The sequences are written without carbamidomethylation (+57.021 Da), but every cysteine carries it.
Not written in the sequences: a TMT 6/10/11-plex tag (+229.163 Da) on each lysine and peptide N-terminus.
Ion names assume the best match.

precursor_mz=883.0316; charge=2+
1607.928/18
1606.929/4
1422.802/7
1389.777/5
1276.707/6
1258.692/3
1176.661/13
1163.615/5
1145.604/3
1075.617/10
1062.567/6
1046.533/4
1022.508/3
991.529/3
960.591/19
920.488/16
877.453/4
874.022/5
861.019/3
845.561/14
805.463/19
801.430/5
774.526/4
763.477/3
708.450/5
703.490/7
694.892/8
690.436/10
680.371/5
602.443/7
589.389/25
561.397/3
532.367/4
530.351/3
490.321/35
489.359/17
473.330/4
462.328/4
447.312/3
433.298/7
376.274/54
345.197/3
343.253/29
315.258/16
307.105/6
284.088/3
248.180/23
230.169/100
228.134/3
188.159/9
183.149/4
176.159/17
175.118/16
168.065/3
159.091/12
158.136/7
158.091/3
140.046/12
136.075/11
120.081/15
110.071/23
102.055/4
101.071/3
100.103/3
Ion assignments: y(1) +K = 376.274, y(2) +I = 489.359, y(3) +I = 602.443, y(4) +T = 703.490, y(5) +A = 774.526, y(6) +A = 845.561, y(7) +D = 960.591, y(8) +N(deam) = 1075.617, y(9) +T = 1176.661, y(11) +FV = 1422.802, b(1) +L = 343.253, b(2) +F = 490.321, b(3) +V = 589.389, b(4) +T = 690.436, b(5) +N(deam) = 805.463, b(6) +D = 920.488, b(7) +A = 991.529, b(8) +A = 1062.567, b(9) +T = 1163.615, b(10) +I = 1276.707, b(11) +I = 1389.777, b(9)-H2O = 1145.604, b(10)-H2O = 1258.692, a(1) = 315.258, a(2) = 462.328, a(3) = 561.397, prec-H2O++ = 874.022, F immonium = 120.081, whole tag = 230.169
Top hit: LFVTN(deam)DAATIIK
Est. probability: 99%
Elemental formula: C76[13C]8H139N15[15N]2O23
Precursor error: +2.7 ppm
Protein: T-complex protein 1 subunit theta (NEMVEDRAFT_v1g244189, A7SBU6)
Residues: 62-73
Precursor neutral mass: 1764.049 Da

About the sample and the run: The analysed material came from Nematostella vectensis. Sample details: material: decellularized mesoglea (extracellular matrix). Protein cleavage by trypsin. Spectrometer: Q Exactive.